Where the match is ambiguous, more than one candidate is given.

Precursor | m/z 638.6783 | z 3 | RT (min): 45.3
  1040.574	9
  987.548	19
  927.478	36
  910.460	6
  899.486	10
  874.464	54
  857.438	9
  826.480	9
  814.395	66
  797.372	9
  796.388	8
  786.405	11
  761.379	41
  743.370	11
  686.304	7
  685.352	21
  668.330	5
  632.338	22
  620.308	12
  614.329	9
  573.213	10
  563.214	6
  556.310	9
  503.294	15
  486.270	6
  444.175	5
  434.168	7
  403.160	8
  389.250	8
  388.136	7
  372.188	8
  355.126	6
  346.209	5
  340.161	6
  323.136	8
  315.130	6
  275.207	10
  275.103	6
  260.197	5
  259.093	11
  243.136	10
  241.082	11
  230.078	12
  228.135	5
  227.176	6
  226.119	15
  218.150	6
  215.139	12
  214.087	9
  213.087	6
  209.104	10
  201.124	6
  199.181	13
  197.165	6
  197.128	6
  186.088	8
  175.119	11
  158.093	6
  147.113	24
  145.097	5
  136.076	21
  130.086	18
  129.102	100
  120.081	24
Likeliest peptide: KINAEEEIILEENNKK
Reliability: 0.99
Modified residues: none | Elemental formula: C82H140N22O30 | Explained intensity: 73% | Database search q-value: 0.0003 | Organism: Treponema denticola | Measured neutral mass: 1913.013 Da | Order taken from the database: K1-E5
Annotated peaks:
  1040.574	9 <?>
  987.548	19 <y8>
  927.478	36 <b8>
  910.460	6 <b8-NH3>
  899.486	10 <a8>
  874.464	54 <y7>
  857.438	9 <y7-NH3>
  826.480	9 <?>
  814.395	66 <b7>
  797.372	9 <b7-NH3>
  796.388	8 <b7-H2O>
  786.405	11 <a7>
  761.379	41 <y6>
  743.370	11 <y6-H2O>
  686.304	7 <?>
  685.352	21 <b6>
  668.330	5 <b6-NH3>
  632.338	22 <y5>
  620.308	12 <?>
  614.329	9 <y5-H2O>
  573.213	10 <?>
  563.214	6 <?>
  556.310	9 <b5>
  503.294	15 <y4>
  486.270	6 <y4-NH3>
  444.175	5 <int NAEE>
  434.168	7 <?>
  403.160	8 <?>
  389.250	8 <y3>
  388.136	7 <int EEE>
  372.188	8 <y6-H2O++>
  355.126	6 <?>
  346.209	5 <?>
  340.161	6 <?>
  323.136	8 <?>
  315.130	6 <int NAE>
  275.207	10 <y2>
  275.103	6 <?>
  260.197	5 <?>
  259.093	11 <int EE>
  243.136	10 <int EI>
  241.082	11 <int EE-H2O>
  230.078	12 <?>
  228.135	5 <int IN>
  227.176	6 <int II>
  226.119	15 <?>
  218.150	6 <?>
  215.139	12 <int EI-CO>
  214.087	9 <?>
  213.087	6 <?>
  209.104	10 <?>
  201.124	6 <?>
  199.181	13 <int II-CO>
  197.165	6 <?>
  197.128	6 <?>
  186.088	8 <int NA>
  175.119	11 <?>
  158.093	6 <int NA-CO>
  147.113	24 <y1>
  145.097	5 <?>
  136.076	21 <?>
  130.086	18 <y1-NH3>
  129.102	100 <y1-H2O>
  120.081	24 <?>

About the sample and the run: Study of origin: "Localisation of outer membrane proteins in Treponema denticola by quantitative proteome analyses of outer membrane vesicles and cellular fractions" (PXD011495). The origin of the sample is Treponema denticola ATCC 35405. The sample: strain: ATCC 35405. Enzymatic digestion was performed using trypsin. Instrument: Q Exactive (fragmentation by HCD).